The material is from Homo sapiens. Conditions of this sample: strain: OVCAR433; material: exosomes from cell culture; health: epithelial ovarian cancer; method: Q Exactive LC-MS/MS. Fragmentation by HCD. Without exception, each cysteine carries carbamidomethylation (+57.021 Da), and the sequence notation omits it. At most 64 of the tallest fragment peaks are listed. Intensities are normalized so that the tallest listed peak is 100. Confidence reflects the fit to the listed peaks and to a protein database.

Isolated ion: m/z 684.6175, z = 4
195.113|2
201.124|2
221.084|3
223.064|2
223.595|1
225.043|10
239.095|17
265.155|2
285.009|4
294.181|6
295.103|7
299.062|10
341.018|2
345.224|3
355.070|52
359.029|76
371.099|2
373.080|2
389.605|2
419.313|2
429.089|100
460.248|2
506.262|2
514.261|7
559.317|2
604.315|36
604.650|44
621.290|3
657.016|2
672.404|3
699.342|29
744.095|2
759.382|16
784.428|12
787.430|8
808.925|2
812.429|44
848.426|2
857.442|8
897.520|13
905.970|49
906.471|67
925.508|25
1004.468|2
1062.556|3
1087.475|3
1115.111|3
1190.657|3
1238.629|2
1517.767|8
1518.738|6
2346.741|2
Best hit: RIEDANLIPPVPDDKFQDLVDAVR (0.99)
PTMs: none; Molecular formula: C121H195N33O39; Precursor error: +4.3 ppm; Share of listed intensity explained: 55%; Cleavages seen: 14 of 23; Stretches of unproven order: R1-D4, A5-N6, P12-D14, F16-Q17, A22-R24
Labelled peaks: 906.471 -> y16++ iso1 | 905.970 -> y16++ | 604.650 -> y16+++ iso1 | 812.429 -> b7 | 604.315 -> y16+++ | 699.342 -> b6 | 925.508 -> b8 | 759.382 -> y13++ | 897.520 -> a8 | 784.428 -> a7 | 857.442 -> y15++ | 787.430 -> y7 | 1517.767 -> y13 | 514.261 -> b4 | 294.181 -> int. PPV | 345.224 -> y3 | 672.404 -> y6 | 1190.657 -> y10 | 621.290 -> int. PPVPDD | 1062.556 -> y9 | 559.317 -> y5 | 460.248 -> y4 | 808.925 -> y14++ | 506.262 -> int. PPVPD